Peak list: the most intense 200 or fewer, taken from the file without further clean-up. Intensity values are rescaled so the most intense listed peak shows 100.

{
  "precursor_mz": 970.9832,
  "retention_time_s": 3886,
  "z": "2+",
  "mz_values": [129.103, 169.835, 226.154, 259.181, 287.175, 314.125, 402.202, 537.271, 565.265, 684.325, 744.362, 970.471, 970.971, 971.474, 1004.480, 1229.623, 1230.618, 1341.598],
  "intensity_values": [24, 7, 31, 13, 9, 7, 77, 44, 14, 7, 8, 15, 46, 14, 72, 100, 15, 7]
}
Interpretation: (+26)-LFDYFPKPYPNSEAAR
Estimated probability: 40%
Peak annotations: 226.15 [int. PK]; 259.18 [a2]; 287.18 [b2]; 402.20 [b3]; 537.27 [a4]; 565.27 [b4]; 744.36 [y7]; 1004.48 [y9]; 1229.62 [y11]; 1230.62 [y11 isotope]

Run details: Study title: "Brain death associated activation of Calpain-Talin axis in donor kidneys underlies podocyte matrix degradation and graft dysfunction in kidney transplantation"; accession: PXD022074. The sample was taken from Homo sapiens. The peptides result from digestion with trypsin. Instrument of acquisition: Q Exactive HF.